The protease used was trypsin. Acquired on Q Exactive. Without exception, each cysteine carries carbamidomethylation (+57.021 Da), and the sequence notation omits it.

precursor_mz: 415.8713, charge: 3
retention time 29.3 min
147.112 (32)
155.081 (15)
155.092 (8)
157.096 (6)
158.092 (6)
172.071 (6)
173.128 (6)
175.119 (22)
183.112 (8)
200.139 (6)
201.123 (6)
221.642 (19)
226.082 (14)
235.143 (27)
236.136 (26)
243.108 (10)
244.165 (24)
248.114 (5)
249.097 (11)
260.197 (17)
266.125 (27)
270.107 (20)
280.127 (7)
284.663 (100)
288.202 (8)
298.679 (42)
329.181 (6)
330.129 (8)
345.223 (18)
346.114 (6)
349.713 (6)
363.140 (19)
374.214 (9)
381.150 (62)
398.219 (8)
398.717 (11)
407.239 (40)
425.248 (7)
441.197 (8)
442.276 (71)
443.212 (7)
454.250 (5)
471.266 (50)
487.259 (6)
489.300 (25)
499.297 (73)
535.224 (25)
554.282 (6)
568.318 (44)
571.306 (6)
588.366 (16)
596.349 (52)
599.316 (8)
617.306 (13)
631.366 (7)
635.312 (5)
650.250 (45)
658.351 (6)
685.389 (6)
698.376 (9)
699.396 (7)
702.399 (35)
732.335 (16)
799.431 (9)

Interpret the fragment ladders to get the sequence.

Taking the precursor at m/z 415.8713 with its charge of 3+, we get a neutral mass of 1244.592 Da.

Beginning at water plus a proton (19.018), read the y ions from the C-terminus:
y1 175.119: +156.101 = R
y2 288.202: +113.083 = L/I
y3 345.223: +57.021 = G
y4 442.276: +97.053 = P
y5 499.297: +57.021 = G
y6 596.349: +97.052 = P
Delta mass, final y ion to intact peptide (MH+): 649.25 = a gap that this step does not resolve

b ions: N-terminus first, starting mass one proton (1.007):
b2 266.125: +265.118 = a gap (could be H + Q, in either order)
b3 381.150: +115.025 = D
b5 535.224: +154.074 = a gap (could be G + P, in either order)
b6 650.250: +115.026 = D

Combined: {265.118}D{154.074}DPGPGLR. These steps give only the mass of each gap. L stands for leucine or isoleucine, which have the same mass.

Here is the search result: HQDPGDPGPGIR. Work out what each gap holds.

HQ weighs 265.117, for the gap of 265.118.
PG weighs 154.074, for the gap of 154.074.
The peptide's calculated mass is 1244.590 Da.

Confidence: 0.99
Assignments: 155.081 is internal PG, 158.092 is y1-NH3, 175.119 is y1, 221.642 is y4++, 248.114 is b2-H2O, 249.097 is b2-NH3, 266.125 is b2, 270.107 is internal DPG, 288.202 is y2, 298.679 is y6++, 345.223 is y3, 363.140 is b3-H2O, 381.150 is b3, 425.248 is y4-NH3, 442.276 is y4, 499.297 is y5, 535.224 is b5, 596.349 is y6, 650.250 is b6